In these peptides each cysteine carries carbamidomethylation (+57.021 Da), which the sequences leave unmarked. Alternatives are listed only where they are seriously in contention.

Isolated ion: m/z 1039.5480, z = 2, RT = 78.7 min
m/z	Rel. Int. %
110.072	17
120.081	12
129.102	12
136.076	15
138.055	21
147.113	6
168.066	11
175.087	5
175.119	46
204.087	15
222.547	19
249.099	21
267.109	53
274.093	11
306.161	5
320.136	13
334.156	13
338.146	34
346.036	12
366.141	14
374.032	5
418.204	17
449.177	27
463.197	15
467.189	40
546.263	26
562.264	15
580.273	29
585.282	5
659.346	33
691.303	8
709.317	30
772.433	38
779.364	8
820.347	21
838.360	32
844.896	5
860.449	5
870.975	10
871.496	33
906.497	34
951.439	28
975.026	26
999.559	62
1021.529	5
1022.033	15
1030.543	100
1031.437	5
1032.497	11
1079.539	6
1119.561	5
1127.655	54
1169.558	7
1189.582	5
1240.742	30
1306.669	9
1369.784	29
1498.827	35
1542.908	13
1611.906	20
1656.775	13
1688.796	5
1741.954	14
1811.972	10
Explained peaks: 175.119 is y1 | 418.204 is y3 | 546.263 is y4 | 659.346 is y5 | 772.433 is y6 | 871.496 is y7 | 999.559 is y8 | 1127.655 is y9 | 1240.742 is y10 | 1369.784 is y11 | 1498.827 is y12 | 1611.906 is y13 | 870.975 is y14++ | 1811.972 is y15 | 906.497 is y15++ | 975.026 is y16++ | 267.109 is b2 | 338.146 is b3 | 467.189 is b4 | 580.273 is b5 | 709.317 is b6 | 838.360 is b7 | 951.439 is b8 | 1079.539 is b9 | 1306.669 is b11 | 249.099 is b2-H2O | 320.136 is b3-H2O | 449.177 is b4-H2O | 562.264 is b5-H2O | 691.303 is b6-H2O | 820.347 is b7-H2O | 1189.582 is b10-H2O | 1030.543 is parent-H2O++ | 110.072 is imm(H)
Top hit: EHAELEELKQVLLQNER
P(correct): 99%
Formula: C89H148N26O31
Precursor mass error: +0.5 ppm
Intensity explained: 76%
Bonds covered: 15 of 16
From protein: Inositol 1,4,5-triphosphate receptor associated 2 (IRAG2, Q12912)
Location: 328-344
Species: Homo sapiens
Precursor neutral mass: 2077.081 Da
Residues the ladder does not order: N15-E16

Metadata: organism=Homo sapiens. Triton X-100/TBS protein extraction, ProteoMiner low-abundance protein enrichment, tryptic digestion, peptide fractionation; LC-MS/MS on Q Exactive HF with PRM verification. Conditions of this sample: material: bladder tissue; method: LC-MS/MS, Q Exactive HF. The proteins had been digested by trypsin. Note that fragmentation was by HCD.